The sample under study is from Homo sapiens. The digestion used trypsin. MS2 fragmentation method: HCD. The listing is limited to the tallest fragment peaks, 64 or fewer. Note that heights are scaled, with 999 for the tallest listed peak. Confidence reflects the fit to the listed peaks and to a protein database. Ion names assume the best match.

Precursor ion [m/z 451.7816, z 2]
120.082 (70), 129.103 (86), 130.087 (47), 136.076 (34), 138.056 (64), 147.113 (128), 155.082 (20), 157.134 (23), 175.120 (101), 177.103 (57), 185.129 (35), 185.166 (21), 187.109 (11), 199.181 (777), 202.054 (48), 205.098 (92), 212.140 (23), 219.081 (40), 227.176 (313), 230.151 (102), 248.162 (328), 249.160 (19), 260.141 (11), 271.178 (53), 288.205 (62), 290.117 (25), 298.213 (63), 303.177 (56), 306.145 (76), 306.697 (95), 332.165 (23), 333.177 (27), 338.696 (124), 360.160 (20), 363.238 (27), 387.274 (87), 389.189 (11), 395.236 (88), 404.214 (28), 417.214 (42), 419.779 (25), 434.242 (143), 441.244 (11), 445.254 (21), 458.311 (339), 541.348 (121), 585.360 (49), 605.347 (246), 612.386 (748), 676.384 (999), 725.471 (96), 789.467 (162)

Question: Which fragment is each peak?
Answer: 157.13 -> internal LA-CO, 175.12 -> y1, 185.13 -> internal LA, 199.18 -> a2, 219.08 -> internal AM(+15.99), 227.18 -> b2, 271.18 -> y2-NH3, 288.21 -> y2, 290.12 -> internal AM(+15.99)A, 298.21 -> b3, 303.18 -> y5++, 306.70 -> y6-CH4SO++, 332.17 -> internal LAM(+15.99), 338.70 -> y6++, 363.24 -> y7-CH4SO++, 387.27 -> y3, 389.19 -> internal AM(+15.99)AV, 395.24 -> y7++, 419.78 -> p-CH4SO++, 445.25 -> b4, 458.31 -> y4, 541.35 -> y5-CH4SO, 605.35 -> y5, 612.39 -> y6-CH4SO, 676.38 -> y6, 725.47 -> y7-CH4SO, 789.47 -> y7

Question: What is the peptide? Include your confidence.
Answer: LLAM(+15.99)AVIR
Reliability: confident

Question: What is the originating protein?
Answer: THAP domain-containing protein 11 (THAP11, Q96EK4), residues 302 to 309.

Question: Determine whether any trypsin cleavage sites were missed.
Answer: Missed cleavages: none.

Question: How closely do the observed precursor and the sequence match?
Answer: We calculate m/z 451.7782, so the error is +7.5 ppm.

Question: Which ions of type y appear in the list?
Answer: y1, y2, y3, y4, y5, y6 and y7.